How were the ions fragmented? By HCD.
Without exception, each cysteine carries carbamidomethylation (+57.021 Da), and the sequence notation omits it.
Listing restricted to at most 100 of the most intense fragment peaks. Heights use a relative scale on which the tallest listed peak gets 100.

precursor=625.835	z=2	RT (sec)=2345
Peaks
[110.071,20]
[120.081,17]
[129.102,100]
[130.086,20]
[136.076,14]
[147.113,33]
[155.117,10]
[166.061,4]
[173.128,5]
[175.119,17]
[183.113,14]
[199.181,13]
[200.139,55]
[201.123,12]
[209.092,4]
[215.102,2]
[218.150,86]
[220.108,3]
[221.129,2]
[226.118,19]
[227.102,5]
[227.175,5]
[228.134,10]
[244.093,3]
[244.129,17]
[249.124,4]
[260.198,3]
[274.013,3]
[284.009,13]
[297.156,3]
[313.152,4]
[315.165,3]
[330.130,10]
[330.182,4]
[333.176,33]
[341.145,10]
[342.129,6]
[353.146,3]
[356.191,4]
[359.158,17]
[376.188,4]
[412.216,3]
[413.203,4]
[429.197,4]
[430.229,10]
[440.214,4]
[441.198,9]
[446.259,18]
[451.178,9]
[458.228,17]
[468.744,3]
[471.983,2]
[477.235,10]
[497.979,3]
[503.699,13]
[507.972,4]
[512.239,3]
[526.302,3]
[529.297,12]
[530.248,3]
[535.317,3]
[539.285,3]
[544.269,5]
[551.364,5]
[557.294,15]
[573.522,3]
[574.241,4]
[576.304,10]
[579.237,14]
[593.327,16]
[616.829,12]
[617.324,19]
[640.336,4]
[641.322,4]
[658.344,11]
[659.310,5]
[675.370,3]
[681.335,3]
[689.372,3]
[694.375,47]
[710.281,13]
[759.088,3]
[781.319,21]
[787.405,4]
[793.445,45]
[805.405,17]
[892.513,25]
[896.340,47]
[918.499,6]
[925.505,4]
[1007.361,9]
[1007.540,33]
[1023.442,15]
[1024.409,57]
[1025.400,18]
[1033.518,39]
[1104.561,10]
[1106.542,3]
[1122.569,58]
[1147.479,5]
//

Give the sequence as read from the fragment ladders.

Taking the precursor at m/z 625.835 with its charge of 2+, we get a neutral mass of 1249.655 Da.

y-ion series, C-terminus onward, starting at 19.018 (water plus a proton):
y1 147.113: +128.095 = K
y2 218.150: +71.037 = A
y3 333.176: +115.026 = D
y4 446.259: +113.083 = L/I
y5 593.327: +147.068 = F
y6 694.375: +101.048 = T
y7 793.445: +99.070 = V
y8 892.513: +99.068 = V
y9 1007.540: +115.027 = D
y10 1122.569: +115.029 = D
Difference between MH+ and the last y ion: 128.09 = K

The b series goes from the N-terminus, and its starting value is a proton (1.007):
b2 244.129: +243.122 = a gap that may be D + K, or R + S (this step gives no order)
b3 359.158: +115.029 = D
b4 458.228: +99.070 = V
b5 557.294: +99.066 = V
b6 658.344: +101.050 = T
b7 805.405: +147.061 = F
b8 918.499: +113.094 = L/I
b9 1033.518: +115.019 = D
b10 1104.561: +71.043 = A
Going from the last b ion to the whole peptide (MH+ minus water): 128.09 = K

This spectrum was matched to KDDVVTFIDAK, which has a computed mass of 1249.655 Da. The mass differences alone cannot distinguish L from I.

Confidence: 99%
Annotated peaks:
120.081  imm F
129.102  y1-H2O+
130.086  y1-NH3+
147.113  y1+
200.139  y2-H2O+
201.123  y2-NH3+
215.102  internal-DV
218.150  y2+
221.129  internal-TF-CO
226.118  b2-H2O+
227.102  b2-NH3+
244.129  b2+
249.124  internal-TF
315.165  y3-H2O+
330.130  internal-DDV
333.176  y3+
341.145  b3-H2O+
342.129  b3-NH3+
359.158  b3+
376.188  internal-FID
429.197  internal-DDVV
430.229  a4+
440.214  b4-H2O+
441.198  b4-NH3+
446.259  y4+
458.228  b4+
477.235  internal-TFID
529.297  a5+
539.285  b5-H2O+
544.269  b10-NH3++
557.294  b5+
576.304  y5-NH3+
593.327  y5+
616.829  p-H2O++
617.324  p-NH3++
640.336  b6-H2O+
641.322  b6-NH3+
658.344  b6+
694.375  y6+
787.405  b7-H2O+
793.445  y7+
805.405  b7+
892.513  y8+
918.499  b8+
1007.540  y9+
1033.518  b9+
1104.561  b10+
1122.569  y10+